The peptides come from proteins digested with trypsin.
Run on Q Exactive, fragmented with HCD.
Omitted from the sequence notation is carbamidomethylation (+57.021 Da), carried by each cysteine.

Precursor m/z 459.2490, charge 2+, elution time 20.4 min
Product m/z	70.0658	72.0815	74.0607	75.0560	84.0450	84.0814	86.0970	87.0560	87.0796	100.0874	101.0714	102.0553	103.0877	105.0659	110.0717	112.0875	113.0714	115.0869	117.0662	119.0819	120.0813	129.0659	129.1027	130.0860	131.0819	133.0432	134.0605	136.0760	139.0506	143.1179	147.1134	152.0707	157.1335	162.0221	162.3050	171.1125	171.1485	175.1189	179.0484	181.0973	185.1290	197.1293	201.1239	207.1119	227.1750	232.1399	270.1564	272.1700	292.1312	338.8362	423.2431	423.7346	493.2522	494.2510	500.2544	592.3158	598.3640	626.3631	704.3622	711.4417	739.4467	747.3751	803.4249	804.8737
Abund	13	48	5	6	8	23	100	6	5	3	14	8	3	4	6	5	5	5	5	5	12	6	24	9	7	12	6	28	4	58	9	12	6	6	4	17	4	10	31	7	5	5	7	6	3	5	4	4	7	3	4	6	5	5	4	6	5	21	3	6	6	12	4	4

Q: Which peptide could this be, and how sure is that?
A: AVLRGELC (prob. 0.85); or something else (prob. 0.15)

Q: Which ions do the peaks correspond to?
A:
* 72.0815 = immonium V
* 84.0450 = immonium E-18
* 86.0970 = immonium L/I
* 102.0553 = immonium E
* 112.0875 = immonium R-17
* 133.0432 = immonium C(cam)
* 143.1179 = a2
* 171.1125 = b2
* 179.0484 = y1
* 292.1312 = y2
* 423.7346 = y7^2
* 598.3640 = a6
* 626.3631 = b6
* 739.4467 = b7
* 747.3751 = y6

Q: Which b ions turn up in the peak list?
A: b2, b6 and b7.

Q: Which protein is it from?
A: Haloacid dehalogenase-like hydrolase (ANACAC_00561, B0MAI6, Anaerostipes caccae), residues 111 to 118.

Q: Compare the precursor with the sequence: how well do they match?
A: The calculated m/z comes out at 459.2473, for an error of +3.7 ppm.

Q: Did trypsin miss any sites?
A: 1, located after R4.